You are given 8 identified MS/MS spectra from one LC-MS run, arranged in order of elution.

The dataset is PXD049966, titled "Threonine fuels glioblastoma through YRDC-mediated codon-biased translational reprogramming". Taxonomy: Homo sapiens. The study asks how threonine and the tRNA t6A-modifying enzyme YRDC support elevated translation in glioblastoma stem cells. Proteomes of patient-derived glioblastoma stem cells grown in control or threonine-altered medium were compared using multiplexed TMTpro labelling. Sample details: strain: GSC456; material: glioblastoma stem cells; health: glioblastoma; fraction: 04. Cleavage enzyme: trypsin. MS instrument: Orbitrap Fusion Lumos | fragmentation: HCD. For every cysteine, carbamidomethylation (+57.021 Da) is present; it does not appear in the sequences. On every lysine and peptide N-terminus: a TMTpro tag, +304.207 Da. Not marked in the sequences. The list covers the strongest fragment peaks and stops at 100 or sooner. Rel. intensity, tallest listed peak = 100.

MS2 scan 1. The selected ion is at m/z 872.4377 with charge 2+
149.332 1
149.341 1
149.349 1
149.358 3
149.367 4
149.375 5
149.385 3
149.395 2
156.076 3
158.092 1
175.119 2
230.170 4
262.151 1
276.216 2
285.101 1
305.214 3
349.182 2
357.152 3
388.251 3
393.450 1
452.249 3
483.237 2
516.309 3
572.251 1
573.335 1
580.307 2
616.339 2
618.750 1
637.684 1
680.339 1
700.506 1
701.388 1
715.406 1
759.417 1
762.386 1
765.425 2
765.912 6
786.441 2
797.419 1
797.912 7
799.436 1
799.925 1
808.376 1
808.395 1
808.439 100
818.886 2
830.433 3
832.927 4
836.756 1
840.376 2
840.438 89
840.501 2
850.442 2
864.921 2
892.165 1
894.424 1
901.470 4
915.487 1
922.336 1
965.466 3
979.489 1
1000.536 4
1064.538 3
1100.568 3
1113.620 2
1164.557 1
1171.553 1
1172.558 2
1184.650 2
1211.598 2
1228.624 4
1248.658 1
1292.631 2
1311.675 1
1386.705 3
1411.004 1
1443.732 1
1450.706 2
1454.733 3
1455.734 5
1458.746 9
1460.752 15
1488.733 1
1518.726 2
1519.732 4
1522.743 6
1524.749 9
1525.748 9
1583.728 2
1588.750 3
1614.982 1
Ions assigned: [(175.119, "y1"), (262.151, "y2"), (349.182, "y3"), (680.339, "y6"), (850.442, "y8"), (979.489, "y9"), (1164.557, "y11"), (1292.631, "y12"), (452.249, "b1"), (580.307, "b2"), (894.424, "b5"), (965.466, "b6"), (1064.538, "b7"), (1248.658, "b9"), (158.092, "y1-NH3"), (616.339, "y6-CH4SO"), (715.406, "y7-CH4SO"), (762.386, "y7-NH3"), (786.441, "y8-CH4SO"), (915.487, "y9-CH4SO"), (1100.568, "y11-CH4SO"), (1228.624, "y12-CH4SO"), (516.309, "b2-CH4SO"), (573.335, "b3-CH4SO"), (701.388, "b4-CH4SO"), (830.433, "b5-CH4SO"), (901.470, "b6-CH4SO"), (1000.536, "b7-CH4SO"), (1113.620, "b8-CH4SO"), (1184.650, "b9-CH4SO"), (840.438, "precursor-CH4SO²⁺"), (305.214, "intact tag")]
Shortlist: {"M[+15.9949]QGQEAVLAM[+15.9949]SSR": "strong"}
Precursor mass error: -0.4 ppm

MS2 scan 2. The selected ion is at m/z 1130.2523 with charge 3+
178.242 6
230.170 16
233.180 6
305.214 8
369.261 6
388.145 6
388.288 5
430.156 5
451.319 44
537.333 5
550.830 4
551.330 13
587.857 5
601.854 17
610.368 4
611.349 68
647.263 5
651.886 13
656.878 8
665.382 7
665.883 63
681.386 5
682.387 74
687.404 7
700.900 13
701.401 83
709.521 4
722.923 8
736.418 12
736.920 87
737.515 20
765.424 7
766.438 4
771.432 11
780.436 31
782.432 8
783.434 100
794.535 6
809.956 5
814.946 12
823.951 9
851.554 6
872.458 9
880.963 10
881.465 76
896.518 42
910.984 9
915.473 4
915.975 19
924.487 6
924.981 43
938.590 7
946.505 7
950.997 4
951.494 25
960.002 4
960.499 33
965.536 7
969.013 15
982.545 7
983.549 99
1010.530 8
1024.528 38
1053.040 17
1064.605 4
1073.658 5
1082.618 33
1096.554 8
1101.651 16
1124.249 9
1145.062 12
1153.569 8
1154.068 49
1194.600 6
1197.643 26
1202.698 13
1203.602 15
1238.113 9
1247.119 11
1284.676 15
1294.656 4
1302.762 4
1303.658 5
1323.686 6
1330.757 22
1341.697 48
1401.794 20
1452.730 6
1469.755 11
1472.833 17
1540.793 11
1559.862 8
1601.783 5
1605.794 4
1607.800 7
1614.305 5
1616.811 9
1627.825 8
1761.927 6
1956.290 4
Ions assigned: [(451.319, "y1"), (611.349, "y2"), (682.387, "y3"), (783.434, "y4"), (896.518, "y5"), (983.549, "y6"), (1082.618, "y7"), (1197.643, "y8"), (1284.676, "y9"), (1341.697, "y10"), (1469.755, "y11"), (1540.793, "y12"), (1627.825, "y13"), (737.515, "b1"), (369.261, "b1²⁺"), (794.535, "b2"), (851.554, "b3"), (938.590, "b4"), (1101.651, "b5"), (551.330, "b5²⁺"), (1202.698, "b6"), (601.854, "b6²⁺"), (1330.757, "b7"), (665.883, "b7²⁺"), (1401.794, "b8"), (701.401, "b8²⁺"), (1472.833, "b9"), (736.920, "b9²⁺"), (1559.862, "b10"), (780.436, "b10²⁺"), (823.951, "b11²⁺"), (1761.927, "b12"), (881.465, "b12²⁺"), (924.981, "b13²⁺"), (960.499, "b14²⁺"), (1024.528, "b15²⁺"), (1053.040, "b16²⁺"), (1096.554, "b17²⁺"), (1154.068, "b18²⁺"), (1203.602, "b19²⁺"), (1247.119, "b20²⁺"), (1303.658, "b21²⁺"), (765.424, "y4-H2O"), (965.536, "y6-H2O"), (1064.605, "y7-H2O"), (1323.686, "y10-H2O"), (1452.730, "y11-NH3"), (656.878, "b7-H2O²⁺"), (771.432, "b10-H2O²⁺"), (814.946, "b11-H2O²⁺"), (872.458, "b12-H2O²⁺"), (915.975, "b13-H2O²⁺"), (951.494, "b14-H2O²⁺"), (1145.062, "b18-H2O²⁺"), (1194.600, "b19-H2O²⁺"), (1238.113, "b20-H2O²⁺"), (1294.656, "b21-H2O²⁺"), (709.521, "a1"), (1073.658, "a5"), (1302.762, "a7"), (1124.249, "precursor-H2O³⁺"), (388.145, "internal QGSD"), (305.214, "intact tag")]
Shortlist: {"KGGSYTQAASSDSAQGSDVSLTACK": "very strong"}
Precursor mass error: -1.4 ppm

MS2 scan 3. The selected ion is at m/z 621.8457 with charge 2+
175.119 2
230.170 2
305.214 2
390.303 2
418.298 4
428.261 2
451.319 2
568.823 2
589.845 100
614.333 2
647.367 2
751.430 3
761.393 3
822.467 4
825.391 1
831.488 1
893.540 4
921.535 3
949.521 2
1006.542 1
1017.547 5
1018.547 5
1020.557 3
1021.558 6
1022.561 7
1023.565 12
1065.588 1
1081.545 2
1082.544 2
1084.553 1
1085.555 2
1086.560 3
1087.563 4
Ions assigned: [(175.119, "y1"), (825.391, "y7"), (418.298, "b1"), (751.430, "b4"), (822.467, "b5"), (921.535, "b6"), (428.261, "y4-CH4SO"), (761.393, "y7-CH4SO"), (390.303, "a1"), (893.540, "a6"), (589.845, "precursor-CH4SO²⁺"), (305.214, "intact tag")]
Shortlist: {"IGFEAVM[+15.9949]R": "strong"}
Precursor mass error: +0.5 ppm

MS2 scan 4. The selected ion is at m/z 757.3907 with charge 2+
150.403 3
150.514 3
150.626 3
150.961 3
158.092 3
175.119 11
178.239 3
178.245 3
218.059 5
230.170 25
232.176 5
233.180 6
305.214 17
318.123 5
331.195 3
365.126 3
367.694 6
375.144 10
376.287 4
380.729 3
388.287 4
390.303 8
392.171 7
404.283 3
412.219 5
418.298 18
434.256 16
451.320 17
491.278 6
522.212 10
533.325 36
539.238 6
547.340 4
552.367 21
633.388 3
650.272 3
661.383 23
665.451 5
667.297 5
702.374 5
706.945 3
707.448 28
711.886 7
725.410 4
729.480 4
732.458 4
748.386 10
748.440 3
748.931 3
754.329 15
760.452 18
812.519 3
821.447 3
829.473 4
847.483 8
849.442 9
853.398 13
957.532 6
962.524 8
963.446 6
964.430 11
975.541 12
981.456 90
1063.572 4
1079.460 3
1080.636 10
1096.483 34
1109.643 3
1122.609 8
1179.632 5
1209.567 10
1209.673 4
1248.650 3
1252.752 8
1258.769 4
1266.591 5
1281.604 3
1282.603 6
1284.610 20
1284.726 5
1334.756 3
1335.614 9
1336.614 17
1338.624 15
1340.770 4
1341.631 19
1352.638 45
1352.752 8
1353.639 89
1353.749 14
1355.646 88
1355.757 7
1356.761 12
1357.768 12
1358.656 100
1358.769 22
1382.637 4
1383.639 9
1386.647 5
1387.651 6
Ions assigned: [(175.119, "y1"), (392.171, "y3"), (539.238, "y4"), (667.297, "y5"), (754.329, "y6"), (853.398, "y7"), (981.456, "y8"), (1096.483, "y9"), (418.298, "b1"), (533.325, "b2"), (661.383, "b3"), (760.452, "b4"), (847.483, "b5"), (975.541, "b6"), (1122.609, "b7"), (1179.632, "b8"), (158.092, "y1-NH3"), (318.123, "y2-NH3"), (375.144, "y3-NH3"), (522.212, "y4-NH3"), (650.272, "y5-NH3"), (963.446, "y8-H2O"), (964.430, "y8-NH3"), (1079.460, "y9-NH3"), (829.473, "b5-H2O"), (957.532, "b6-H2O"), (390.303, "a1"), (633.388, "a3"), (732.458, "a4"), (748.386, "precursor-H2O²⁺"), (365.126, "internal FGC"), (305.214, "intact tag")]
Shortlist: {"LDQVSQFGCR": "very strong"}
Precursor mass error: -0.7 ppm
Probably co-isolated: EGPNFITK, 2+, precursor 757.45. Ions: y1 451.320, b2 491.278, y2 552.367, y3 665.451, b4 702.374, y4 812.519, b5 849.442, b6 962.524, b7 1063.572, y7 1080.636

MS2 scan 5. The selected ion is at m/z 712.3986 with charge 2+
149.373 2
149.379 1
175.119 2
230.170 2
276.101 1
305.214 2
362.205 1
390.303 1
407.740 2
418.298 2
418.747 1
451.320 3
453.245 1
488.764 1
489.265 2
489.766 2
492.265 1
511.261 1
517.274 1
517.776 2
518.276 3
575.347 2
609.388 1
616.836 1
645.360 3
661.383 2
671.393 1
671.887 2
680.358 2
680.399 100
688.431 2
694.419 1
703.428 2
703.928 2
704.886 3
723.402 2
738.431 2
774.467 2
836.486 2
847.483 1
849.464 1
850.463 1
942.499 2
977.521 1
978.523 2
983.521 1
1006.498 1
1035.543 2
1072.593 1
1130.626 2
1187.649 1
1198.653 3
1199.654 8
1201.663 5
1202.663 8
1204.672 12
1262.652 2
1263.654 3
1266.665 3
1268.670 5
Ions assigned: [(175.119, "y1"), (1006.498, "y8"), (418.298, "b1"), (661.383, "b3"), (774.467, "b4"), (942.499, "y8-CH4SO"), (1072.593, "b7-CH4SO"), (390.303, "a1"), (680.399, "precursor-CH4SO²⁺"), (305.214, "intact tag")]
Shortlist: {"LNELM[+15.9949]SQIR": "strong"}
Precursor mass error: +0.1 ppm

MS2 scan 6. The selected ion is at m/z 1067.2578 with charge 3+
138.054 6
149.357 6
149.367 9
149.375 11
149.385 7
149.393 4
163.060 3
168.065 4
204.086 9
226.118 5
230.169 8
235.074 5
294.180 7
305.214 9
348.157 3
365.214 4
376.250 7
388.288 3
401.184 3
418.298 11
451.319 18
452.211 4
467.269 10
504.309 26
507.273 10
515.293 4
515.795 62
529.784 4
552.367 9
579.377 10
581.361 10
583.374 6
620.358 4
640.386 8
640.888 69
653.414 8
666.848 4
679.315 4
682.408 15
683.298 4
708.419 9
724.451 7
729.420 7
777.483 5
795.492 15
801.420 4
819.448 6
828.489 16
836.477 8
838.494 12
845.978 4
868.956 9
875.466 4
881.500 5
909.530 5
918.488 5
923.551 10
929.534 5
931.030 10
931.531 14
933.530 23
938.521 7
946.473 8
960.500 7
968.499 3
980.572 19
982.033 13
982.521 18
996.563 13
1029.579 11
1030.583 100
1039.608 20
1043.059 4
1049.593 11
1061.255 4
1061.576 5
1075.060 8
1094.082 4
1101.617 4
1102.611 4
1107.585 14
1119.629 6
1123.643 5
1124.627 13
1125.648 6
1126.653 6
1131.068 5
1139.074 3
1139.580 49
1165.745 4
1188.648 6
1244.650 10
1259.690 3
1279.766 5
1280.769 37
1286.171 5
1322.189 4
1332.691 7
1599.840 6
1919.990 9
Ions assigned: [(451.319, "y1"), (552.367, "y2"), (653.414, "y3"), (724.451, "y4"), (838.494, "y5"), (909.530, "y6"), (996.563, "y7"), (1124.627, "y8"), (1919.990, "y16"), (960.500, "y16²⁺"), (507.273, "b2"), (620.358, "b3"), (1165.745, "b5"), (583.374, "b5²⁺"), (1280.769, "b6"), (640.888, "b6²⁺"), (845.978, "b10²⁺"), (881.500, "b11²⁺"), (938.521, "b12²⁺"), (982.033, "b13²⁺"), (1102.611, "b15²⁺"), (1107.585, "y8-NH3"), (1029.579, "b14-H2O²⁺"), (1094.082, "b15-NH3²⁺"), (1061.255, "precursor-H2O³⁺"), (1061.576, "precursor-NH3³⁺"), (305.214, "intact tag")]
Shortlist: {"SDILKDPPSEANSIQSANATTK": "very strong"}
Precursor mass error: -1.2 ppm

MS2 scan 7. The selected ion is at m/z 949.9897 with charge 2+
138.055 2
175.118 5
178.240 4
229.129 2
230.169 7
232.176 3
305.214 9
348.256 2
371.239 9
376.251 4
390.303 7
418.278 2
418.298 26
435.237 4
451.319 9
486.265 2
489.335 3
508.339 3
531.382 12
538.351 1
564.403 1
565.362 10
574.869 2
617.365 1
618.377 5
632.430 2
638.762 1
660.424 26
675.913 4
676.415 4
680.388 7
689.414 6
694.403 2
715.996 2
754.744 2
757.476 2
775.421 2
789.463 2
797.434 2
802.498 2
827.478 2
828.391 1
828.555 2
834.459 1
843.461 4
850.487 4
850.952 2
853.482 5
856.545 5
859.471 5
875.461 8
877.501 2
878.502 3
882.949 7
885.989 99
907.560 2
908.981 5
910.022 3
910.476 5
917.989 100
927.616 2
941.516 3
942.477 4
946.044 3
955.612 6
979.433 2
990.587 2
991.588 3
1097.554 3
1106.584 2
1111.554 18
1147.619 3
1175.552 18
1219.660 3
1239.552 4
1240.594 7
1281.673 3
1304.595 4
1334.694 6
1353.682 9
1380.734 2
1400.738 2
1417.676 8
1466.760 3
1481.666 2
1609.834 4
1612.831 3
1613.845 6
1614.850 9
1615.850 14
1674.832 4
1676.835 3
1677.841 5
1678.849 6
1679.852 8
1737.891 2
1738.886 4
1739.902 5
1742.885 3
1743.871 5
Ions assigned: [(175.118, "y1"), (435.237, "y3"), (1239.552, "y10"), (1481.666, "y12"), (418.298, "b1"), (531.382, "b2"), (660.424, "b3"), (757.476, "b4"), (856.545, "b5"), (955.612, "b6"), (371.239, "y3-CH4SO"), (486.265, "y4-CH4SO"), (979.433, "y8-CH4SO"), (1175.552, "y10-CH4SO"), (1304.595, "y11-CH4SO"), (1417.676, "y12-CH4SO"), (1400.738, "b10-CH4SO"), (390.303, "a1"), (632.430, "a3"), (828.555, "a5"), (927.616, "a6"), (917.989, "precursor-CH4SO²⁺"), (305.214, "intact tag")]
Shortlist: {"LLEPVVCM[+15.9949]SDM[+15.9949]LR": "very strong"}
Precursor mass error: +0.6 ppm

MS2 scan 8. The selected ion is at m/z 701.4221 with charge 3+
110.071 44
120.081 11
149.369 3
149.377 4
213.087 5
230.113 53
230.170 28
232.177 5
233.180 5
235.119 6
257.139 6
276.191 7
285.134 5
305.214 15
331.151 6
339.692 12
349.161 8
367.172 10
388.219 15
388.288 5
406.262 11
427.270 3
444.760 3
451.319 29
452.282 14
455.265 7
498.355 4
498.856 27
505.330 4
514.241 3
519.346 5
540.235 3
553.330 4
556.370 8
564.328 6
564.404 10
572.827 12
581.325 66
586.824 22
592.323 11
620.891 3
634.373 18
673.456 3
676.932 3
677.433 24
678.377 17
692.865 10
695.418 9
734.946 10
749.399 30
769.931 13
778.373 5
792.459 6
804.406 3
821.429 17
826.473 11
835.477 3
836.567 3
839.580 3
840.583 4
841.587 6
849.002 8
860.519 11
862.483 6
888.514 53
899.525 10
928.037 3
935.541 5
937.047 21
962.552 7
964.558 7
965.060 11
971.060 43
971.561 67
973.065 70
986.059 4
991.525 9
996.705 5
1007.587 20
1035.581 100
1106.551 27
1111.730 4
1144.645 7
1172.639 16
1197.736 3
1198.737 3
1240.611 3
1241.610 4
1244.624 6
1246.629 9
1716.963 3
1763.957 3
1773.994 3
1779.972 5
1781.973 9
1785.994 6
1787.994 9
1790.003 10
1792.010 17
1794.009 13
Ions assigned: [(451.319, "y1"), (564.404, "y2"), (996.705, "y3"), (498.856, "y3²⁺"), (1111.730, "y4"), (556.370, "y4²⁺"), (620.891, "y5²⁺"), (677.433, "y6²⁺"), (734.946, "y7²⁺"), (792.459, "y8²⁺"), (849.002, "y9²⁺"), (406.262, "b1"), (519.346, "b2"), (634.373, "b3"), (749.399, "b4"), (862.483, "b5"), (991.525, "b6"), (1106.551, "b7"), (769.931, "b8²⁺"), (826.473, "b9²⁺"), (695.418, "precursor-H2O³⁺"), (305.214, "intact tag")]
Shortlist: {"TIDDLEDKLK": "very strong"}
Precursor mass error: -0.4 ppm